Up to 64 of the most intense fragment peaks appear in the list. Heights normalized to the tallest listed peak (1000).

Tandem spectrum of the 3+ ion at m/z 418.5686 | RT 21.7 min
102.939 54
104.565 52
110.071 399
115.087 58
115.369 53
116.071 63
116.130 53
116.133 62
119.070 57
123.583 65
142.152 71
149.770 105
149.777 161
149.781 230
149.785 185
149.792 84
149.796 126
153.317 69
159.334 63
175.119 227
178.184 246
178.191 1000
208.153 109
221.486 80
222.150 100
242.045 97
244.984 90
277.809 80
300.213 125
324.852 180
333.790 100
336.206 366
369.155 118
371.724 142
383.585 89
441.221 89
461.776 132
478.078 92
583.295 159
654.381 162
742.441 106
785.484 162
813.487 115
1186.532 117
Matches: {"[TMT6plex]-RGLDAAHER": "98%"}
Modifications: a TMT 6/10/11-plex tag on the N-terminus; Molecular formula: C49[13C]4H89N18[15N]O16; Theoretical neutral mass: 1252.6839 Da; Share of listed intensity explained: 28%; Source protein: Synemin (SYNM, O15061); Location: 142-150; Neutral mass: 1252.684 Da
Assignments: 175.12 (y1), 441.22 (y3), 583.30 (y5), 222.15 (b2++), 336.21 (b4++), 742.44 (b5), 371.72 (b5++), 654.38 (b4-NH3), 110.07 (immonium H)

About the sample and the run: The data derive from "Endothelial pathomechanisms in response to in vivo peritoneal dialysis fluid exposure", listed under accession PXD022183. Material from Homo sapiens was analysed. Digestion enzyme: trypsin. Instrument = Q Exactive; fragmentation = HCD.